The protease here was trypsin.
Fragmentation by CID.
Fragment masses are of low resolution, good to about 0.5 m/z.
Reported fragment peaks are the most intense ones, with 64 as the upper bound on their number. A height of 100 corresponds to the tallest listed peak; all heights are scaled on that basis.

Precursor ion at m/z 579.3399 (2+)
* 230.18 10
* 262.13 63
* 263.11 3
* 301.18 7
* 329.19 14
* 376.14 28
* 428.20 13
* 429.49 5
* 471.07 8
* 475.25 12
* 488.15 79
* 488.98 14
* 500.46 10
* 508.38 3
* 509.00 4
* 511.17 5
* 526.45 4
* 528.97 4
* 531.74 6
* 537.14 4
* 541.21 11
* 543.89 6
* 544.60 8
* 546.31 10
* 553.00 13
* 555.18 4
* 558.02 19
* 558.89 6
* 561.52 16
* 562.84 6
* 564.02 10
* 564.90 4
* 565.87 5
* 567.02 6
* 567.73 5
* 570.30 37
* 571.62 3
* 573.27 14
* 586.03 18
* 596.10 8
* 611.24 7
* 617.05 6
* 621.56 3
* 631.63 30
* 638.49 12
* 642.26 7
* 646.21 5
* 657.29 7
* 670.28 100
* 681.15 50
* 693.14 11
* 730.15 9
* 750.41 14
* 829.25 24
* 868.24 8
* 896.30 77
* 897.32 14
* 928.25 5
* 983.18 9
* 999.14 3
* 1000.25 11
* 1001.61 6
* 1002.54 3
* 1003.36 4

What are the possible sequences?
(+229.16)-VVLEPESR
Probability: 0.99

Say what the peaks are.
262.13 y2
301.18 a1
329.19 b1
428.20 b2
471.07 y4-NH3
488.15 y4
488.98 y4 M+1
541.21 b3
570.30 p-H2O²⁺
617.05 y5
670.28 b4
730.15 y6
829.25 y7
896.30 b6
897.32 b6 M+1

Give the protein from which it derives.
RNA-binding protein 27 (Rbm27, Q5SFM8), residues 554 to 561.

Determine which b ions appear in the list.
b1, b2, b3, b4 and b6.

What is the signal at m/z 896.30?
The ion observed at m/z 896.30 is b6. It represents the first 6 residues (VVLEPE), charge 1+.

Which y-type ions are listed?
y2, y4, y5, y6 and y7.